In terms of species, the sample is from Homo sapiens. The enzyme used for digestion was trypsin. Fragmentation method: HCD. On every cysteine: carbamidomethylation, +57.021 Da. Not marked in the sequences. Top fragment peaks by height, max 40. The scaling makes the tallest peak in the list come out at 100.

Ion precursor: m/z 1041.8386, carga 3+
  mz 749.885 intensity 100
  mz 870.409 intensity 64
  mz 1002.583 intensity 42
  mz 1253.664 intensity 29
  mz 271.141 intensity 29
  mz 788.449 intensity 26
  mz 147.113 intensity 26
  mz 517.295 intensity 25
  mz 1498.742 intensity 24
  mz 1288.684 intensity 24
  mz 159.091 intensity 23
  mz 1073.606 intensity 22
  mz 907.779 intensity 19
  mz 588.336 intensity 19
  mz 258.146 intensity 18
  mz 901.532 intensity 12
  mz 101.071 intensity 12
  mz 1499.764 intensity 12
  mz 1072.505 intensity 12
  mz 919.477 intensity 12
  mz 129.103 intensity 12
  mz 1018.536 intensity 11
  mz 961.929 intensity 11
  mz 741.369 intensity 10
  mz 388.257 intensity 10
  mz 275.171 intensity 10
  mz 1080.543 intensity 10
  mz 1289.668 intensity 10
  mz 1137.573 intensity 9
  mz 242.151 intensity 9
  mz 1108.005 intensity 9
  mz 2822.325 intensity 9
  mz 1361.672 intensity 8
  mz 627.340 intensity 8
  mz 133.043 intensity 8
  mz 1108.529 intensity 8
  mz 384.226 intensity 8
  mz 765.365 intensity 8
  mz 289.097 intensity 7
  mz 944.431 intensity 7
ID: LPSSSTWGQQSN[Deamidated]TTACQSQATLSLAEIQK
How sure: less likely
Alternatives: LPSSSTWGQQSNTTACQ[Deamidated]SQATLSLAEIQK [less likely]; LPSSSTWGQQSNTTACQSQATLSLAEIQK isolated at M+1 [less likely]; LPSSSTWGQQSNTTACQSQ[Deamidated]ATLSLAEIQK [less likely]
Observed mass: 3122.494 Da
Annotation (first sequence): immonium Q at 101.071, y1-H2O at 129.103, immonium C(cam) at 133.043, y1 at 147.113, immonium W at 159.091, y2-NH3 at 258.146, y2 at 275.171, y3 at 388.257, y4 at 517.295, y5 at 588.336, y7 at 788.449, y8 at 901.532, y9 at 1002.583, b10 at 1072.505, y10 at 1073.606